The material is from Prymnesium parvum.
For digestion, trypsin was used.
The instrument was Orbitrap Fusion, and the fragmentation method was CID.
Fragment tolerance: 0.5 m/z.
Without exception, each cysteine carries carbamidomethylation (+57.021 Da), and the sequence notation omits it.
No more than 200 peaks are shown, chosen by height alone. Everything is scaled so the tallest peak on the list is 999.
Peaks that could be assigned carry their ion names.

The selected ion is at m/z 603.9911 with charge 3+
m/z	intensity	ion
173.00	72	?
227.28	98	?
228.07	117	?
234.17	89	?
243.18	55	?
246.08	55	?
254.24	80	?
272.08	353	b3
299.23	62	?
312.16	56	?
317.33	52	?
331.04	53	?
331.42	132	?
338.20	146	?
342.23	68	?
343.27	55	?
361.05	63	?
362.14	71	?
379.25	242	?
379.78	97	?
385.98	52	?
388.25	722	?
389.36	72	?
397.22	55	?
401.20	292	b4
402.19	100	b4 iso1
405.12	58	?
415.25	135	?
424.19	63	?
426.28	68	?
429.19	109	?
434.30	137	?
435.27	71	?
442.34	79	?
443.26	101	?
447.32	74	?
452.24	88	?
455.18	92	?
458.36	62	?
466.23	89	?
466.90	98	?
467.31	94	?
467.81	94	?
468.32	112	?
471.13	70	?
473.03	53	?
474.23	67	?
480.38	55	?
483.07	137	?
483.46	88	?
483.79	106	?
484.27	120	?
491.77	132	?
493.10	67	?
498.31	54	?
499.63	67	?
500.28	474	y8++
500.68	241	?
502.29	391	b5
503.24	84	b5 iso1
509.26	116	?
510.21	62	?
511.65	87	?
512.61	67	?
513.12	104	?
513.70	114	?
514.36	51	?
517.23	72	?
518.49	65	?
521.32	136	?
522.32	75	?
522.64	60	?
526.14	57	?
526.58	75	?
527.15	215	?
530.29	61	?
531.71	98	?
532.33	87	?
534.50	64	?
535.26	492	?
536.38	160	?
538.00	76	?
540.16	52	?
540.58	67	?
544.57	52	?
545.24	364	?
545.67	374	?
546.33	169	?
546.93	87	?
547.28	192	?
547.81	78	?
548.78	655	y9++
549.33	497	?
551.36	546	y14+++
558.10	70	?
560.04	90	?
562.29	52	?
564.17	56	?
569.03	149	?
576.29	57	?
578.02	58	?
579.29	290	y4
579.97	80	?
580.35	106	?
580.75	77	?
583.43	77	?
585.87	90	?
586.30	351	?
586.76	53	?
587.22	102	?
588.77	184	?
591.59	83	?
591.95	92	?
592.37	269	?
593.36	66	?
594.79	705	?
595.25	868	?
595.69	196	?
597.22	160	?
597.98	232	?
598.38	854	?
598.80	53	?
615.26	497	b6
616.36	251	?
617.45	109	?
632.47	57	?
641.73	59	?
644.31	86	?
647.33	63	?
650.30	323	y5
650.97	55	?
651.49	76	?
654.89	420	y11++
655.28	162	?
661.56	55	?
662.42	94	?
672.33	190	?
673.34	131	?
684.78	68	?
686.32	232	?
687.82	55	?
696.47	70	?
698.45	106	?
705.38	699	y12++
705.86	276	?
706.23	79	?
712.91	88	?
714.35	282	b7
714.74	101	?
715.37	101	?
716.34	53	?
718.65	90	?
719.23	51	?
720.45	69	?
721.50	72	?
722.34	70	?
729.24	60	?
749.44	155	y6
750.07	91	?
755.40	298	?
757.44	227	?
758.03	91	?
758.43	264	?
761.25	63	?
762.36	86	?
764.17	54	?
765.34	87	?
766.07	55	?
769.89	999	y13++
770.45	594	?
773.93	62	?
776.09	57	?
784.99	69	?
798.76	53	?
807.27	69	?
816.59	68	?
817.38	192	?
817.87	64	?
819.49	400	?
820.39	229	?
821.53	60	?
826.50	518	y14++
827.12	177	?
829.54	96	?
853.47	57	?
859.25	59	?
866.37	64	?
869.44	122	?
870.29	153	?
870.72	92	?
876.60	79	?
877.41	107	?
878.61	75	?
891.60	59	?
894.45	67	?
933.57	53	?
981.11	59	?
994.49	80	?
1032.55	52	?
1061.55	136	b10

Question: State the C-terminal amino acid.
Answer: Arginine, R.

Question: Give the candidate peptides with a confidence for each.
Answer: SAIETLVPHLVAPFCR
Estimated probability: 99%

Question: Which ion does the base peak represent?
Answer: It is y13++ at m/z 769.89: the last 13 residues (ETLVPHLVAPFCR), charge 2+.

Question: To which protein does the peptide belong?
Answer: LAA1-like C-terminal TPR repeats domain-containing protein (AB1Y20_022238, A0AB34JHT4), residues 296 to 311.

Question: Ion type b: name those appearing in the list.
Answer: b3, b4, b5, b6, b7 and b10.

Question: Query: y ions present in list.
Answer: y4, y5, y6, y8, y9, y11, y12, y13 and y14.